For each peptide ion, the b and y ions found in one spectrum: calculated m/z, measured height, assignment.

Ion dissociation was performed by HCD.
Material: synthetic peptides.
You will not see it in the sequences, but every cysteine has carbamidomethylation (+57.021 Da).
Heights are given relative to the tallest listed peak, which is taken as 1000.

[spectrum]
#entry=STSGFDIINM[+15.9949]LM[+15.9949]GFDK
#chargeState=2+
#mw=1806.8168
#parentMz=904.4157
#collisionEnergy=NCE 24
"m/z","Abund","label"
"147.113","80","y1"
"189.087","70","b2"
"262.140","240","y2"
"333.140","60","b4"
"409.208","60","y3"
"466.230","330","y4"
"480.209","110","b5"
"595.236","220","b6"
"607.301","20","y10^2"
"613.265","170","y5"
"708.320","270","b7"
"726.349","170","y6"
"738.349","50","y12^2"
"766.860","80","y13^2"
"810.376","250","y14^2"
"821.404","150","b8"
"860.900","20","y15^2"
"873.384","180","y7"
"935.447","60","b9"
"987.427","1000","y8"
"1082.482","60","b10"
"1100.511","800","y9"
"1195.566","50","b11"
"1213.596","240","y10"
"1328.622","350","y11"
"1342.602","80","b12"
"1475.691","50","y12"
"1532.712","20","y13"
"1546.692","20","b14"

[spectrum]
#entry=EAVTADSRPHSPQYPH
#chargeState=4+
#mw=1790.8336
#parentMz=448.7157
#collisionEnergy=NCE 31
"m/z","Abund","label"
"156.077","820","y1"
"201.087","120","b2"
"253.130","910","y2"
"272.629","10","y4^2"
"300.155","20","b3"
"321.156","510","y5^2"
"364.672","140","y6^2"
"402.532","330","y10^3"
"416.193","200","y3"
"440.874","50","y11^3"
"464.553","380","y12^3"
"481.728","40","y8^2"
"498.236","1000","y13^3"
"531.259","120","y14^3"
"544.251","70","y4"
"559.778","30","y9^2"
"603.294","400","y10^2"
"641.304","400","y5"
"660.808","840","y11^2"
"696.326","630","y12^2"
"728.336","90","y6"
"746.850","270","y13^2"
"962.448","40","y8"

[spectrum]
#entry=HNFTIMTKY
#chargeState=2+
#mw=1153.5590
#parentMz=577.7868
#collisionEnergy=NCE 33
"m/z","Abund","label"
"182.081","210","y1"
"252.109","1000","b2"
"310.176","690","y2"
"399.178","300","b3"
"411.224","230","y3"
"423.202","30","b7^2"
"487.250","60","b8^2"
"500.225","430","b4"
"542.264","170","y4"
"613.309","710","b5"
"655.348","50","y5"
"744.350","570","b6"
"756.396","50","y6"
"845.397","250","b7"
"903.464","130","y7"
"973.492","20","b8"
"1017.507","170","y8"

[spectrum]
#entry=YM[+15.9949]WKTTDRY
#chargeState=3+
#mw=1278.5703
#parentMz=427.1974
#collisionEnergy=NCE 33
"m/z","Abund","label"
"182.081","60","y1"
"311.106","120","b2"
"338.182","270","y2"
"392.203","120","y6^2"
"453.209","280","y3"
"485.243","80","y7^2"
"497.185","20","b3"
"549.755","50","b8^2"
"554.257","560","y4"
"558.761","220","y8^2"
"655.305","1000","y5"
"783.400","420","y6"
"969.479","40","y7"

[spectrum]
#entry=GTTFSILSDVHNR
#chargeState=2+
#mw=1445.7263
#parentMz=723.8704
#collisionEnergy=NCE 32
"m/z","Abund","label"
"159.076","40","b2"
"175.119","100","y1"
"260.124","40","b3"
"289.162","140","y2"
"364.178","20","y6^2"
"407.193","90","b4"
"420.720","50","y7^2"
"426.221","210","y3"
"494.225","50","b5"
"520.778","70","y9^2"
"525.289","490","y4"
"594.312","70","y10^2"
"607.309","30","b6"
"640.316","330","y5"
"644.836","40","y11^2"
"727.348","910","y6"
"840.432","1000","y7"
"953.516","360","y8"
"1040.548","610","y9"
"1158.579","10","b11"
"1187.617","150","y10"
"1288.664","40","y11"